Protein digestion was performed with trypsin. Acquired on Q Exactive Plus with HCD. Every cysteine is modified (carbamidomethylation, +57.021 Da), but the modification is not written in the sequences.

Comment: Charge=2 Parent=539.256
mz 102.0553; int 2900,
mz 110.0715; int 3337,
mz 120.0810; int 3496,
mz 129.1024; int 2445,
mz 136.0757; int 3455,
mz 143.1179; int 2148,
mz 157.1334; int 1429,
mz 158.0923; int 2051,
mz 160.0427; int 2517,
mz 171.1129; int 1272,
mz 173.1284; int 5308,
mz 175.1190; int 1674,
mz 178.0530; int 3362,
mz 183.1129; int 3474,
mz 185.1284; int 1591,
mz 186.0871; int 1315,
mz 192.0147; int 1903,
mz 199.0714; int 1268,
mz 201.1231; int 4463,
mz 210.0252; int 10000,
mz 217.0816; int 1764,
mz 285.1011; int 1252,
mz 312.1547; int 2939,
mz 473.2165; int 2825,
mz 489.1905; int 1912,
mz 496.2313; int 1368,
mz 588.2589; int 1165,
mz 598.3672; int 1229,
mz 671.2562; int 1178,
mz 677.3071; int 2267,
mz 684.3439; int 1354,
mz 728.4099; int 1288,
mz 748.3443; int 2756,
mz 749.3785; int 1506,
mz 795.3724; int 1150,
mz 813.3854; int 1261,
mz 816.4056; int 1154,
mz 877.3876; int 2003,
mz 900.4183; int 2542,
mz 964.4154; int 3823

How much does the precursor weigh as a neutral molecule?
The value is 1076.497 Da, the product of (m/z − 1.00728) and 2.

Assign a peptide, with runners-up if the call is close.
LSEAGFHM(ox)VA
Posterior probability: 95%

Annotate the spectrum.
immonium E 102.0553
immonium H 110.0715
immonium F 120.0810
y2-18 171.1129
a2 173.1284
b2-18 183.1129
b2 201.1231
b3-18 312.1547
y4 473.2165
GFHM(ox) internal 489.1905
y6 677.3071
y7-64 684.3439
y7 748.3443
y8-64 813.3854
y8 877.3876
y9-64 900.4183
y9 964.4154